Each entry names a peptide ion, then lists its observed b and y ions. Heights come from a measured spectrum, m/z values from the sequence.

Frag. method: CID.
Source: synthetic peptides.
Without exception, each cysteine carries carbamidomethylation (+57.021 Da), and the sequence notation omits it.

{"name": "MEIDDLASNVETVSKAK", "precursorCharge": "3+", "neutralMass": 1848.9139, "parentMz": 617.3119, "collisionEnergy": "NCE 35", "peaks": [[795.423,1000,"y15^2+"],[859.944,302,"y16^2+"],[738.881,274,"y14^2+"],[261.090,145,"b2"],[681.367,59,"y13^2+"],[762.436,34,"y7"],[374.174,23,"b3"],[531.793,22,"y10^2+"],[532.345,22,"y5"],[567.312,20,"y11^2+"],[852.411,12,"b16^2+"],[633.393,11,"y6"],[489.201,11,"b4"],[604.228,9,"b5"],[623.854,8,"y12^2+"],[717.312,6,"b6"],[788.349,5,"b7"],[433.277,5,"y4"],[989.424,5,"b9"],[488.277,3,"y9^2+"],[218.150,3,"y2"],[381.721,3,"y7^2+"],[975.547,3,"y9"],[1062.579,3,"y10"],[875.382,3,"b8"],[346.245,2,"y3"],[1133.616,2,"y11"],[431.256,2,"y8^2+"],[1088.493,2,"b10"],[317.200,1,"y6^2+"],[1217.535,1,"b11"],[266.676,1,"y5^2+"],[1417.651,1,"b13"]]}

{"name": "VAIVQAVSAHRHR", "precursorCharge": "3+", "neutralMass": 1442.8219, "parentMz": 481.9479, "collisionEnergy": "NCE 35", "peaks": [[637.365,1000,"y11^2+"],[580.823,647,"y10^2+"],[531.289,447,"y9^2+"],[672.884,408,"y12^2+"],[467.260,198,"y8^2+"],[284.197,106,"b3"],[171.113,81,"b2"],[431.741,57,"y7^2+"],[383.265,50,"b4"],[382.207,37,"y6^2+"],[338.691,28,"y5^2+"],[635.362,25,"b12^2+"],[468.279,20,"y3"],[511.324,18,"b5"],[175.119,17,"y1"],[681.429,9,"b7"],[566.833,8,"b11^2+"],[312.178,6,"y2"],[303.173,6,"y4^2+"],[768.461,3,"b8"],[839.499,2,"b9"],[676.375,1,"y5"],[234.643,1,"y3^2+"],[976.557,1,"b10"],[1132.659,1,"b11"],[763.407,1,"y6"],[1160.640,1,"y10"]]}

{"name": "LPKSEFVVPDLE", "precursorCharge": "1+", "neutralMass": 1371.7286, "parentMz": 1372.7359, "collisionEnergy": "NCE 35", "peaks": [[900.519,1000,"b8"],[1225.683,234,"b11"],[801.451,157,"b7"],[1112.599,142,"b10"],[1162.599,130,"y10"],[702.382,39,"b6"],[473.224,21,"y4"],[997.572,17,"b9"],[1259.652,11,"y11"],[572.293,8,"y5"],[1034.504,7,"y9"],[818.429,7,"y7"],[555.314,7,"b5"],[671.361,3,"y6"],[947.472,3,"y8"],[426.271,1,"b4"]]}

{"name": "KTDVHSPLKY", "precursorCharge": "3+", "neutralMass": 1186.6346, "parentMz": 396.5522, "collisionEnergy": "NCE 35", "peaks": [[422.240,1000,"y7^2+"],[530.277,482,"y9^2+"],[345.177,429,"b3"],[520.313,273,"y4"],[334.672,224,"b6^2+"],[607.345,204,"y5"],[291.156,201,"b5^2+"],[503.788,180,"b9^2+"],[182.081,160,"y1"],[304.176,122,"y5^2+"],[439.740,75,"b8^2+"],[310.176,62,"y2"],[260.660,62,"y4^2+"],[372.706,53,"y6^2+"],[444.245,51,"b4"],[581.304,50,"b5"],[479.753,37,"y8^2+"],[878.473,26,"b8"],[383.198,18,"b7^2+"],[668.336,13,"b6"],[843.472,10,"y7"],[744.404,6,"y6"],[230.150,5,"b2"],[212.134,4,"y3^2+"],[173.092,2,"b3^2+"],[222.626,2,"b4^2+"],[765.389,1,"b7"],[958.499,1,"y8"],[115.579,1,"b2^2+"]]}

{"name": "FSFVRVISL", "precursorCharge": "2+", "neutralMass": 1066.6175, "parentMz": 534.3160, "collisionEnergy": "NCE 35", "peaks": [[849.498,1000,"b7"],[219.134,479,"y2"],[468.769,310,"b8^2+"],[833.524,283,"y7"],[587.388,145,"y5"],[686.456,141,"y6"],[936.530,129,"b8"],[235.108,118,"b2"],[736.414,117,"b6"],[417.266,87,"y7^2+"],[425.253,86,"b7^2+"],[637.346,59,"b5"],[481.245,57,"b4"],[920.556,38,"y8"],[332.218,37,"y3"],[382.176,30,"b3"],[368.711,23,"b6^2+"],[431.286,21,"y4"],[319.176,9,"b5^2+"],[294.197,2,"y5^2+"]]}

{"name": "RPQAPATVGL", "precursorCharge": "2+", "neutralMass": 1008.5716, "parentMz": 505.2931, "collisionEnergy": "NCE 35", "peaks": [[439.746,1000,"b9^2+"],[821.463,580,"b8"],[411.235,469,"b8^2+"],[722.394,304,"b7"],[189.123,230,"y2"],[878.484,174,"b9"],[288.192,105,"y3"],[453.257,101,"b4"],[557.329,93,"y6"],[621.347,87,"b6"],[389.239,67,"y4"],[361.701,37,"b7^2+"],[254.161,31,"b2"],[382.220,29,"b3"],[756.425,21,"y8"],[628.366,19,"y7"],[460.277,8,"y5"],[550.310,6,"b5"],[311.177,2,"b6^2+"],[853.478,1,"y9"],[275.658,1,"b5^2+"]]}

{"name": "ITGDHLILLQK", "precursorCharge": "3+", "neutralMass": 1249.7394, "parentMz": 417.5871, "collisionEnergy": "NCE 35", "peaks": [[569.335,1000,"y10^2+"],[518.811,569,"y9^2+"],[215.139,100,"b2"],[501.340,57,"y4"],[614.424,36,"y5"],[432.787,21,"y7^2+"],[524.246,19,"b5"],[319.169,18,"b6^2+"],[388.255,15,"y3"],[364.257,13,"y6^2+"],[375.711,12,"b7^2+"],[490.300,10,"y8^2+"],[727.508,9,"y6"],[637.330,8,"b6"],[262.627,7,"b5^2+"],[147.113,4,"y1"],[750.414,4,"b7"],[552.824,4,"b10^2+"],[488.795,4,"b9^2+"],[432.253,3,"b8^2+"],[864.567,3,"y7"],[275.171,2,"y2"],[863.499,2,"b8"],[387.187,2,"b4"],[251.173,2,"y4^2+"],[194.631,1,"y3^2+"],[307.715,1,"y5^2+"]]}

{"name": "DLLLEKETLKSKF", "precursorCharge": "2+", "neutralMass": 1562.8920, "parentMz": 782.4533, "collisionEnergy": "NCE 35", "peaks": [[699.914,1000,"b12^2+"],[724.940,287,"y12^2+"],[1055.598,250,"b9"],[980.578,250,"y8"],[1109.620,211,"y9"],[668.398,203,"y11^2+"],[1183.693,199,"b10"],[342.202,168,"b3"],[852.483,158,"y7"],[381.213,121,"y3"],[635.866,120,"b11^2+"],[584.329,120,"b5"],[1222.704,119,"y10"],[723.440,112,"y6"],[841.467,109,"b7"],[509.308,108,"y4"],[942.514,96,"b8"],[611.856,90,"y10^2+"],[1270.725,82,"b11"],[622.392,65,"y5"],[455.286,59,"b4"],[294.181,52,"y2"],[229.118,50,"b2"],[712.424,28,"b6"],[1335.788,20,"y11"],[555.314,17,"y9^2+"],[592.350,16,"b10^2+"],[528.303,9,"b9^2+"],[421.237,8,"b7^2+"],[362.224,3,"y6^2+"],[1398.820,2,"b12"],[1448.872,1,"y12"]]}

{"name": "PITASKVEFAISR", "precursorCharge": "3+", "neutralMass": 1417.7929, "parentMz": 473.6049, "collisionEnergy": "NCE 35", "peaks": [[604.835,1000,"y11^2+"],[661.377,109,"y12^2+"],[593.341,67,"y5"],[554.311,66,"y10^2+"],[211.144,65,"b2"],[446.272,61,"y4"],[518.793,52,"y9^2+"],[722.383,46,"y6"],[375.235,34,"y3"],[821.452,27,"y7"],[487.271,24,"b9^2+"],[262.151,21,"y2"],[598.356,19,"b6"],[312.192,18,"b3"],[411.229,16,"y7^2+"],[175.119,13,"y1"],[383.229,11,"b4"],[413.737,11,"b8^2+"],[349.216,9,"b7^2+"],[297.174,6,"y5^2+"],[697.424,6,"b7"],[622.848,6,"b12^2+"],[826.467,4,"b8"],[223.640,3,"y4^2+"],[1036.579,3,"y9"],[949.547,2,"y8"],[188.121,1,"y3^2+"],[475.277,1,"y8^2+"],[1044.572,1,"b10"],[973.535,1,"b9"],[1107.616,1,"y10"],[470.261,1,"b5"]]}

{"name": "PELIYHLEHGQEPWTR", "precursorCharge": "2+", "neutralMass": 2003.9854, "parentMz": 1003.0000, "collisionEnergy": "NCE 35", "peaks": [[559.299,1000,"y4"],[1139.523,837,"y9"],[873.421,817,"y7"],[1389.666,773,"y11"],[889.952,766,"y14^2+"],[1446.701,754,"b12"],[1010.480,729,"y8"],[1252.607,653,"y10"],[995.520,500,"b8"],[776.868,462,"y12^2+"],[866.477,448,"b7"],[1132.579,419,"b9"],[1552.729,396,"y12"],[753.393,375,"b6"],[833.410,374,"y13^2+"],[1317.659,216,"b11"],[695.337,200,"y11^2+"],[688.341,161,"y5"],[340.187,141,"b3"],[954.474,139,"y15^2+"],[816.400,131,"y6"],[1189.600,105,"b10"],[616.334,102,"b5"],[453.271,92,"b4"],[865.420,34,"b14^2+"],[1830.881,27,"b15"],[462.246,26,"y3"],[1729.833,22,"b14"],[1665.813,20,"y13"],[915.944,19,"b15^2+"],[595.304,16,"b10^2+"],[505.744,13,"y8^2+"],[626.807,13,"y10^2+"],[1543.754,10,"b13"],[772.381,9,"b13^2+"],[570.265,9,"y9^2+"],[1778.897,7,"y14"],[498.263,6,"b8^2+"],[723.854,5,"b12^2+"],[659.333,2,"b11^2+"]]}

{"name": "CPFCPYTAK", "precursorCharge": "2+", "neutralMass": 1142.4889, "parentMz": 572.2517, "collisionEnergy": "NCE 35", "peaks": [[579.314,1000,"y5"],[886.413,714,"y7"],[739.344,679,"y6"],[405.159,629,"b3"],[492.236,563,"y8^2+"],[443.710,427,"y7^2+"],[565.190,341,"b4"],[258.091,158,"b2"],[997.391,154,"b8"],[319.198,153,"y3"],[983.466,89,"y8"],[482.261,86,"y4"],[370.176,84,"y6^2+"],[218.150,79,"y2"],[926.354,65,"b7"],[825.306,58,"b6"],[290.160,31,"y5^2+"],[241.634,14,"y4^2+"]]}

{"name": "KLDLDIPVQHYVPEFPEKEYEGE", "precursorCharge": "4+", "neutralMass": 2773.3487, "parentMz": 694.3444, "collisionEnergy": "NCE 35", "peaks": [[897.975,1000,"b15^2+"],[824.441,666,"b14^2+"],[857.432,563,"b21^3+"],[490.714,519,"y8^2+"],[711.393,239,"b12^2+"],[876.439,190,"b22^3+"],[876.891,190,"y14^2+"],[980.421,175,"y8"],[564.248,124,"y9^2+"],[814.418,82,"b20^3+"],[759.919,40,"b13^2+"],[760.063,40,"b19^3+"],[598.986,36,"b15^3+"],[883.368,33,"y7"],[677.296,26,"y11^2+"],[754.325,26,"y6"],[1011.023,23,"b17^2+"],[205.082,17,"y2"],[549.963,15,"b14^3+"],[585.324,12,"b5"],[631.337,11,"b16^3+"],[626.230,10,"y5"],[661.859,9,"b11^2+"],[674.351,8,"b17^3+"],[497.188,7,"y4"],[698.408,7,"b6"],[627.616,6,"y15^3+"],[946.501,6,"b16^2+"],[1421.779,5,"b12"],[808.362,5,"y13^2+"],[334.124,5,"y3"],[730.685,5,"y18^3+"],[1127.489,5,"y9"],[882.759,3,"y22^3+"],[1022.588,3,"b9"],[717.049,3,"b18^3+"],[726.830,2,"y12^2+"],[506.949,2,"b13^3+"],[1139.591,2,"b19^2+"],[894.529,2,"b8"],[293.166,2,"b5^2+"],[1038.981,2,"y17^2+"],[845.064,2,"y21^3+"],[1075.070,2,"b18^2+"],[795.461,2,"b7"],[470.297,2,"b4"],[357.213,1,"b3"],[398.234,1,"b7^2+"],[660.639,1,"y16^3+"],[511.798,1,"b9^2+"],[1159.647,1,"b10"],[1209.579,1,"y20^2+"],[474.598,1,"b12^3+"],[1322.710,1,"b11"],[441.575,1,"b11^3+"],[1256.532,1,"y10"],[990.455,1,"y16^2+"],[349.708,1,"b6^2+"],[442.188,1,"y7^2+"],[1095.523,1,"y18^2+"],[242.186,1,"b2"],[1323.634,1,"y22^2+"]]}

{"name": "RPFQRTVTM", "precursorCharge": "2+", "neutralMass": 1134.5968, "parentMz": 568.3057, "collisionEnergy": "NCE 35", "peaks": [[493.780,1000,"b8^2+"],[979.503,867,"y8"],[251.106,258,"y2"],[343.198,241,"b5^2+"],[882.450,162,"y7"],[490.255,162,"y8^2+"],[443.256,147,"b7^2+"],[393.722,139,"b6^2+"],[254.161,118,"b2"],[529.288,106,"b4"],[735.382,80,"y6"],[607.323,66,"y5"],[401.230,64,"b3"],[451.222,51,"y4"],[368.195,43,"y6^2+"],[685.389,33,"b5"],[441.729,28,"y7^2+"],[265.148,20,"b4^2+"],[986.553,16,"b8"],[350.174,14,"y3"],[786.437,11,"b6"],[304.165,8,"y5^2+"],[885.505,5,"b7"]]}

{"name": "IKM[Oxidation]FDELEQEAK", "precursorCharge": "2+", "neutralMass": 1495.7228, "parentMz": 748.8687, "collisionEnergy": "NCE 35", "peaks": [[717.378,1000,"y6"],[1255.551,840,"y10"],[846.420,714,"y7"],[1108.516,545,"y9"],[651.317,506,"b5"],[692.327,269,"y11^2+"],[961.447,257,"y8"],[1279.588,188,"b10"],[604.294,171,"y5"],[389.222,163,"b3"],[1022.486,160,"b8"],[1350.625,143,"b11"],[475.251,134,"y4"],[242.186,118,"b2"],[536.290,67,"b4"],[780.360,60,"b6"],[1150.545,59,"b9"],[675.816,59,"b11^2+"],[347.193,53,"y3"],[893.444,53,"b7"],[628.279,50,"y10^2+"],[640.297,49,"b10^2+"],[1383.646,19,"y11"],[218.150,18,"y2"],[575.776,11,"b9^2+"],[447.225,8,"b7^2+"],[511.747,6,"b8^2+"],[359.193,4,"y6^2+"],[481.227,2,"y8^2+"]]}